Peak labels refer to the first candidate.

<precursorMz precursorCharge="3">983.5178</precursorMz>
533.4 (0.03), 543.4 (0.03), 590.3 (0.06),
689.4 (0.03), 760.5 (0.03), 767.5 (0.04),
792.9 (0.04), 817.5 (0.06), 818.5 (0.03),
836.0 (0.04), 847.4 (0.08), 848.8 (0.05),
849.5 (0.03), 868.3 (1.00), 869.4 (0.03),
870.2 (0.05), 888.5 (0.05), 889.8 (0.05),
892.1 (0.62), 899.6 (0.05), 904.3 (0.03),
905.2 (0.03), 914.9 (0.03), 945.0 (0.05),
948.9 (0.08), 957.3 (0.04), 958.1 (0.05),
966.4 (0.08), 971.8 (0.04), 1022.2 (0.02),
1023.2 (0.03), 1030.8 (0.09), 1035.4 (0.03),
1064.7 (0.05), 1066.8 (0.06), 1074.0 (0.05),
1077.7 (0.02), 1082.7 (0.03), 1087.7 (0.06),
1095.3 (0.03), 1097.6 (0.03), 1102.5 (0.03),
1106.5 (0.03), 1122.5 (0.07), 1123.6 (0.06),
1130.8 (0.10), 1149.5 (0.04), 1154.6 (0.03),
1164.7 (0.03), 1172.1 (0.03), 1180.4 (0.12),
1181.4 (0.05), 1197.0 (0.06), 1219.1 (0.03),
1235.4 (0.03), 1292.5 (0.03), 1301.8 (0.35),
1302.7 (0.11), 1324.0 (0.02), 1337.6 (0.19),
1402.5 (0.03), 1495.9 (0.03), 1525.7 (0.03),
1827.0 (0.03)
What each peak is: {"533.4": "y5", "590.3": "y6", "689.4": "y7", "760.5": "y8", "817.5": "y9", "888.5": "y10", "1122.5": "y12", "870.2": "y18(2+)", "1082.7": "y22(2+)", "543.4": "b6", "1097.6": "b11", "1525.7": "b15", "1827.0": "b18", "1030.8": "b20(2+)", "1066.8": "b21(2+)", "1095.3": "b22(2+)", "1130.8": "b23(2+)", "1180.4": "b24(2+)", "767.5": "b8-H2O", "1337.6": "y27-H2O(2+) or y27-NH3(2+)", "818.5": "y9 13C", "1123.6": "y12 13C"}
Peptide: VTGTALNQPQSLLTTSTLSFAGAVGQNSGK (fairly confident)
Theoretical neutral mass: 2947.5251 Da | Share of listed intensity explained: 26% | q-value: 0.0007 | Order not fixed by the main ion series: V1-L6, N7-Q8, P9-S11, L13-T15, S16-L18, S19-F20, Q26-K30

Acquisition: The study covers Bathymodiolus thermophilus and Bathymodiolus azoricus. Conditions of this sample: material: gill tissue. Proteolysis: trypsin. Fragments were measured at unit resolution, so match them within 0.5 m/z.